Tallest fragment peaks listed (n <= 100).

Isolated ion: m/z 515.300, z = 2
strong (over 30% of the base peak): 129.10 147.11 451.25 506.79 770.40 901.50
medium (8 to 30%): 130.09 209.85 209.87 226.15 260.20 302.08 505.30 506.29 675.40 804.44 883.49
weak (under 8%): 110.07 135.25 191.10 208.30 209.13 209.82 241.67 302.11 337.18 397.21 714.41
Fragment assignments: y(1) +K = 147.11, y(2) +L = 260.20, y(5) +SSA = 505.30, y(7) +GI = 675.40, y(8) +E = 804.44, y(9) +P = 901.50, y(9)^2 = 451.25, b(2) +KP = 226.15, b(8) = 770.40, b(9) +L = 883.49, y(1)-18 = 129.10, y(1)-17 = 130.09, b(2)-17 = 209.13, b(3)-18 = 337.18, precursor-18^2 = 506.29, precursor-17^2 = 506.79, internal-PEGI = 397.21
Candidate peptides:
#1 KPEGISSALK, firm
Modified residues: none; Backbone bonds with an ion: 6 of 9; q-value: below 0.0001; Protein match: Alanine--tRNA ligase (alaS, A0A3Q8CX99); Position in protein: 863-872; Order taken from the database: G4-I5, S6-A8

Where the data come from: Sample conditions: organism: Liquorilactobacillus hordei; strain: TMW 1.1822; material: whole culture cells; treatment: none (single culture); time: 10 hour; medium: water kefir medium. Peptides were produced with trypsin as the protease. The fragmentation method was HCD, and the measurements were made on Q Exactive HF.